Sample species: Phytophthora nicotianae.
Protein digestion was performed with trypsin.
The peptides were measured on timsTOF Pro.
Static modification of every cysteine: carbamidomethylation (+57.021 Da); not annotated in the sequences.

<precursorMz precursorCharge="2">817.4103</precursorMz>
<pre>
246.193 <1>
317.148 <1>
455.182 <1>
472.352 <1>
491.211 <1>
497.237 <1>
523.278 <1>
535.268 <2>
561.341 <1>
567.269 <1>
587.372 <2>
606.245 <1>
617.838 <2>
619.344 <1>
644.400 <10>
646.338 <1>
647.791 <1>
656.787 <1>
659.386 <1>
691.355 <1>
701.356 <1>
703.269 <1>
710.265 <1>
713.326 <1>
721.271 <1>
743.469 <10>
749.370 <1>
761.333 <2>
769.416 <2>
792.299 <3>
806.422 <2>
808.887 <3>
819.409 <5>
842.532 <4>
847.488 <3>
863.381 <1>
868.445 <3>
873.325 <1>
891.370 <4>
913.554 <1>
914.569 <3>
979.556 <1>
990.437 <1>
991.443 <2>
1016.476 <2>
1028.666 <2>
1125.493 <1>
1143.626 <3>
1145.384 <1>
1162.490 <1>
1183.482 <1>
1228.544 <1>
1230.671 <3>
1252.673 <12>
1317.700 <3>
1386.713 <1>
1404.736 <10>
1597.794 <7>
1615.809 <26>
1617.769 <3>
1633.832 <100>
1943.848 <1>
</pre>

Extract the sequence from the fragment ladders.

Given a precursor m/z of 817.4103 and a charge of 2+, the neutral mass equals 1632.806 Da.

y-ion series, C-terminus onward, starting at 19.018 (water plus a proton):
y 472.352: +453.334 = residues not identified by this step
y 587.372: +115.020 = D
y 644.400: +57.028 = G
y 743.469: +99.069 = V
y 842.532: +99.063 = V
y 913.554: +71.022 = A
y 1143.626: +230.072 = a gap consistent with D + D, or E + T
y 1230.671: +87.045 = S
y 1317.700: +87.029 = S
y 1404.736: +87.036 = S
Mass difference, last y ion to MH+: 229.08 = a gap consistent with D + N

b ladder as read from the N-terminus, with a proton (1.007) as the base:
b 317.148: +316.141 = a gap consistent with C(+57.02) + R
b 491.211: +174.063 = tentatively S + S
b 606.245: +115.034 = D
b 721.271: +115.026 = D
b 792.299: +71.028 = A
b 891.370: +99.071 = V
b 990.437: +99.067 = V
b 1162.490: +172.053 = a gap consistent with D + G
Whole peptide (MH+, less water) minus the last b ion: 453.31 = residues not identified by this step

These singly charged ions give only part of the sequence: [gap 229.08]SSSDDAVVGD[gap 453.334].

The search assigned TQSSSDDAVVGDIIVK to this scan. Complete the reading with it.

- TQ: calculated 229.106, observed 229.08
- IIVK: calculated 453.332, observed 453.334
Calculated mass 1632.821 Da; observed 1632.806 Da.

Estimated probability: 90%
Marked peaks:
* 317.148 = b3
* 472.352 = y4
* 491.211 = b5
* 587.372 = y5
* 606.245 = b6
* 644.400 = y6
* 721.271 = b7
* 743.469 = y7
* 792.299 = b8
* 842.532 = y8
* 863.381 = a9
* 891.370 = b9
* 913.554 = y9
* 990.437 = b10
* 1143.626 = y11
* 1162.490 = b12
* 1230.671 = y12
* 1317.700 = y13
* 1386.713 = y14-H2O
* 1404.736 = y14
* 1633.832 = precursor